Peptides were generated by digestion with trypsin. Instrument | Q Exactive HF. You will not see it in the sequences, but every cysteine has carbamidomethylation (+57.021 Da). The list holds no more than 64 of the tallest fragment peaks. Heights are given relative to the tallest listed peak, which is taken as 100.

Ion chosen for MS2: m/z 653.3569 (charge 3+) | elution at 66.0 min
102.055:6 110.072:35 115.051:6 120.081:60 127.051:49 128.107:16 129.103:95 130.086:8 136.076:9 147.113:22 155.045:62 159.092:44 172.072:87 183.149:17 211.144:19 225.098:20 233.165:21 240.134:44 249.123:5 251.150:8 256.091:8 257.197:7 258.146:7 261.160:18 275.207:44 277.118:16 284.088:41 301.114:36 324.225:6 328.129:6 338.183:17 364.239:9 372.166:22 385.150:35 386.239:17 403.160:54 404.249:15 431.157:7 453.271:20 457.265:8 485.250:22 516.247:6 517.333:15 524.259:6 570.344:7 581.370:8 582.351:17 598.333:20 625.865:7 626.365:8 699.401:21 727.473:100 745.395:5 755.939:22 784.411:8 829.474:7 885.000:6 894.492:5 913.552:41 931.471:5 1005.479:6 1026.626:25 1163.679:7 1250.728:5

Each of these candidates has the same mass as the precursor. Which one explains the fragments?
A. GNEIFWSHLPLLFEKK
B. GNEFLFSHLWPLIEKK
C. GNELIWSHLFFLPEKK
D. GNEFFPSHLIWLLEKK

Answer: B

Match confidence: almost certain, 99%
Assignments: 727.473 is y6 | 129.103 is y1-H2O | 172.072 is b2 | 155.045 is b2-NH3 | 120.081 is imm(F) | 275.207 is y2 | 240.134 is internal EK-H2O | 159.092 is imm(W) | 284.088 is b3-NH3 | 913.552 is y7 | 301.114 is b3 | 110.072 is imm(H) | 1026.626 is y8 | 755.939 is y12++ | 147.113 is y1 | 485.250 is internal LFSH | 372.166 is internal FSH | 233.165 is internal FL-CO | 699.401 is y11++ | 225.098 is internal SH | 453.271 is internal PLIE | 211.144 is internal PL | 261.160 is internal FL | 183.149 is internal PL-CO | 386.239 is y3-H2O | 338.183 is internal SHL | 582.351 is y9++ | 277.118 is internal EF | 517.333 is y4 | 404.249 is y3 | 364.239 is y6++ | 626.365 is y10++ isotope | 130.086 is y1-NH3 | 581.370 is internal PLIEK | 251.150 is internal HL | 431.157 is b4-NH3 | 1163.679 is y9 | 829.474 is y13++ | 625.865 is y10++ | 257.197 is y2-H2O | 258.146 is internal EK | 324.225 is internal PLI | 524.259 is internal SHLW | 885.000 is y14-H2O++ | 102.055 is imm(E) | 249.123 is internal EF-CO | 1250.728 is y10